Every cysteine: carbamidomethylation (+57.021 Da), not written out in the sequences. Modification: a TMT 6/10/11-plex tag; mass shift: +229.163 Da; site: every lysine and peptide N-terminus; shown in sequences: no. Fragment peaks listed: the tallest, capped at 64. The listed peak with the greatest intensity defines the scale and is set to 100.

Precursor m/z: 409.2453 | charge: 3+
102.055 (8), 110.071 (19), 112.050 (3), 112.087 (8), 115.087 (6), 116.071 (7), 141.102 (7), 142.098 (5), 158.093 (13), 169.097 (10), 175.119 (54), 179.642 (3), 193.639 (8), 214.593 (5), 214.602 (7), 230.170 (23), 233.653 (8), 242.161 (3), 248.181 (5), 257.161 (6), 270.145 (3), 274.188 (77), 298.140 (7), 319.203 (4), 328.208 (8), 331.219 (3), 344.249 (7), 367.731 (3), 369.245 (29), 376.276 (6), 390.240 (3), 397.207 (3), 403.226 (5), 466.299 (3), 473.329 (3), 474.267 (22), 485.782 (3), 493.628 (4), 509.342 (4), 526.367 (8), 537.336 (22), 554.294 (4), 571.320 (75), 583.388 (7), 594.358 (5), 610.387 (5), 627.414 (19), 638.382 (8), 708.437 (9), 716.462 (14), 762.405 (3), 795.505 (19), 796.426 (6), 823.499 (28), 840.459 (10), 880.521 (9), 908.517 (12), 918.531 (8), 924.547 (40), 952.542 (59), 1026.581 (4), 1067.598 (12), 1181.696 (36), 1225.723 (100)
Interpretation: RPATPAEVR (near certain, 99%)
Modified residues: only the fixed ones
Elemental formula: C50[13C]4H93N16[15N]O15
Calculated mass: 1224.7142 Da
Intensity explained: 71%
Backbone bonds with an ion: 6 of 8
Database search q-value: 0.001
Protein: SH2 domain-containing adapter protein B (SHB, Q15464)
Location: 169-177
Organism: Homo sapiens
Ions assigned:
  102.055 immonium E
  112.087 immonium R-NH3
  141.102 internal-PA-CO
  158.093 y1-NH3+
  169.097 internal-PA
  175.119 y1+
  193.639 b1++
  230.170 tag ion
  233.653 b2-NH3++
  257.161 y2-NH3+
  270.145 internal-PAT
  274.188 y2+
  298.140 internal-PAE
  319.203 b4-H2O++
  328.208 b4++
  367.731 b5-H2O++
  397.207 internal-PAEV
  403.226 y3+
  466.299 b2-NH3+
  474.267 y4+
  526.367 a3+
  537.336 b3-NH3+
  554.294 y5-NH3+
  571.320 y5+
  638.382 b4-NH3+
  795.505 a6+
  823.499 b6+
  840.459 y8+
  924.547 a7+
  952.542 b7+
  1225.723 precursor+

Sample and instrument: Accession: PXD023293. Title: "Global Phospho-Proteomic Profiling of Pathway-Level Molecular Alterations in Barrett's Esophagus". Taxonomy: Homo sapiens. Sample details: material: esophageal biopsy; multiplexed: Barrett's esophagus, paired adjacent normal and non-Barrett's control biopsies. The digesting enzyme was trypsin. Instrument of acquisition: Q Exactive HF-X. Multiply charged fragments may be listed at their singly charged m/z, since the data were charge-deconvoluted.